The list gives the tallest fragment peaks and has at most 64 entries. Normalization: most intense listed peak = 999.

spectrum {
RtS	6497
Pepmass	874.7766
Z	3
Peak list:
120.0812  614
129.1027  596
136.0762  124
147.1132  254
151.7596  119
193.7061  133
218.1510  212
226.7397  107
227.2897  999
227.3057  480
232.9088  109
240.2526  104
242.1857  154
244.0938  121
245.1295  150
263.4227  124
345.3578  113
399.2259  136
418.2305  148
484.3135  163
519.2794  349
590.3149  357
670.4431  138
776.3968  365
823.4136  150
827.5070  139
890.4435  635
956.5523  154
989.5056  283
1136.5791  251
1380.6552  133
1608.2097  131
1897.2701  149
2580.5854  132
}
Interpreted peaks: 147.1132 (y1), 218.1510 (y2), 418.2305 (y4), 519.2794 (y5), 590.3149 (y6), 776.3968 (y7), 890.4435 (y8), 989.5056 (y9), 1136.5791 (y10), 1380.6552 (y12), 242.1857 (b2), 484.3135 (b4), 827.5070 (b7), 956.5523 (b8), 129.1027 (y1-H2O), 245.1295 (int. PF), 120.0812 (immonium F)
Proposed peptide: IKLEPFVEGQTDEFVNWATAEAK (99%)
Chemical formula: C120H180N28O38 | Monoisotopic mass: 2621.3013 Da | Precursor mass error: +2.5 ppm | Explained intensity: 60% | Bond coverage: 14 of 22 | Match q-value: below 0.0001 | Protein's organism: Arabidopsis thaliana | Residues the ladder does not order: I1-K2, L3-E4, P5-V7, G9-T11, D12-E13, A20-E21

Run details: Sample origin: Arabidopsis thaliana. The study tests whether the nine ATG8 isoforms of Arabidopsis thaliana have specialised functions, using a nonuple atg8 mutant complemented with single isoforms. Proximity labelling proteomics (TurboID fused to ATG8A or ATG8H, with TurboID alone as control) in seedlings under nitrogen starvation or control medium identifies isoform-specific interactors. Experimental condition: strain: Col-0; material: seedlings, 7-day-old; extract: streptavidin pull-down of biotinylated proteins, on-bead trypsin digest. Cleaved with trypsin. Spectra were acquired by HCD fragmentation; the instrument was Orbitrap Exploris 480.